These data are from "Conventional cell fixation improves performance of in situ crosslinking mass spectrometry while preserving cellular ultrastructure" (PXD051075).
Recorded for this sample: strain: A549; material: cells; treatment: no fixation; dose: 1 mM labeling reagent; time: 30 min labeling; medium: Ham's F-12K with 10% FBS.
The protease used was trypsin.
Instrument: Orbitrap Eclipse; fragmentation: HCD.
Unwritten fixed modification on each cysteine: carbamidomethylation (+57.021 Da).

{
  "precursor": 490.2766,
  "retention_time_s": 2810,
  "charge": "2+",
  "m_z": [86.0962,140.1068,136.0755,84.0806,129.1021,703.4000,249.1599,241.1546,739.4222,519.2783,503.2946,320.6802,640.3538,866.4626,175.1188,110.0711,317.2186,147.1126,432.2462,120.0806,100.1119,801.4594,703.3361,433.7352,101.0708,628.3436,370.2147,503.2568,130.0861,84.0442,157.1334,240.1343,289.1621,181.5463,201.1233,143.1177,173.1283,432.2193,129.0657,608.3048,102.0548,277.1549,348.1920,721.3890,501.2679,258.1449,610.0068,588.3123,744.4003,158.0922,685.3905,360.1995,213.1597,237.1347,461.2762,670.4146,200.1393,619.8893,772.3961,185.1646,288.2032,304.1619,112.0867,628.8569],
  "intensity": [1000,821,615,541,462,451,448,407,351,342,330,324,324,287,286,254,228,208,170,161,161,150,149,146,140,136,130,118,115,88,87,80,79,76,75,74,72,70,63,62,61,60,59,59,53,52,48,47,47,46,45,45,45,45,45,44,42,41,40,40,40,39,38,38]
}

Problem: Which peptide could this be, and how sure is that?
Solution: IYK[+56.0262]SDGIK (prob. 90%)

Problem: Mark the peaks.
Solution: y1+ = 147.1126 | y3+ = 317.2186 | y4+ = 432.2462 | y5+ = 519.2783 | y6+ = 703.4000 | y7+ = 866.4626 | y7++ = 433.7352 | b2+ = 277.1549 | b3+ = 461.2762 | y1-H2O+ = 129.1021 | y1-NH3+ = 130.0861 | y5-H2O+ = 501.2679 | y6-H2O+ = 685.3905 | b6-NH3+ = 703.3361 | a2+ = 249.1599 | immonium K-NH3 = 84.0806 | immonium L/I = 86.0962 | immonium Y = 136.0755

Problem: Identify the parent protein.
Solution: ADP/ATP translocase 2 (SLC25A5, P05141, Homo sapiens), residues 164 to 171.

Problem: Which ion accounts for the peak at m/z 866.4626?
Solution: That peak, m/z 866.4626, is y7+: the last 7 residues (YKSDGIK), charge 1+.

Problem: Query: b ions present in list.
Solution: b2 and b3.

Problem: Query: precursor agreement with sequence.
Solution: Calc. m/z 490.2766, error +0.1 ppm.